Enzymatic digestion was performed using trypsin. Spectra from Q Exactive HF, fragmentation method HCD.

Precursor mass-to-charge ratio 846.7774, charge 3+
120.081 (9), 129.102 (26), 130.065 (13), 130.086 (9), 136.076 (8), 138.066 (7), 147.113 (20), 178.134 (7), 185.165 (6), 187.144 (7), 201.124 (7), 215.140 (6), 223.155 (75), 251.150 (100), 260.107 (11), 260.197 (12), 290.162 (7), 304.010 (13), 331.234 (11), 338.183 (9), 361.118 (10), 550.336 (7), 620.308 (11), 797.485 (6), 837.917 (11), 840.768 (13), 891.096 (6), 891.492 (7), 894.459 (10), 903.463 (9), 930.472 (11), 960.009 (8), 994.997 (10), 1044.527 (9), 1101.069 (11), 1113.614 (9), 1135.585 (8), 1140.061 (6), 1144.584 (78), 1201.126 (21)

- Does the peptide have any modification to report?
  Yes, it is modified: carbamidomethylation on C18.

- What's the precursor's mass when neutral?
  2537.310 Da, where the mass equals 3 times (m/z − 1.00728).

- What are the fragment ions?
  147.113,y1
260.197,y2
331.234,y3
620.308,y5
1135.585,y10
930.472,y16(2+)
994.997,y17(2+)
1044.527,y18(2+)
1101.069,y19(2+)
1144.584,y20(2+)
1201.126,y21(2+)
251.150,b2
338.183,b3
550.336,b5
903.463,b16(2+)
960.009,b17(2+)
1140.061,b20(2+)
129.102,y1-H2O
130.086,y1-NH3
837.917,b15-H2O(2+)
894.459,b16-H2O(2+)
223.155,a2
840.768,precursor-H2O(3+)
187.144,internal-TL-CO
201.124,internal-LS
215.140,internal-TL
361.118,internal-C[+57.0215]EA

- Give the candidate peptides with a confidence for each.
  #1 HLSLVENPLRDEGMTLLC[+57.0215]EALK 99%

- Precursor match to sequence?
  Since the calculated m/z is 846.7733, the error works out to +4.8 ppm.

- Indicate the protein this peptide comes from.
  NACHT, LRR and PYD domains-containing protein 9 (NLRP9, Q7RTR0), residues 746 to 767.

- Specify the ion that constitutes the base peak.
  The annotation at m/z 251.150 is b2, which stands for the first 2 residues (HL), charge 1+.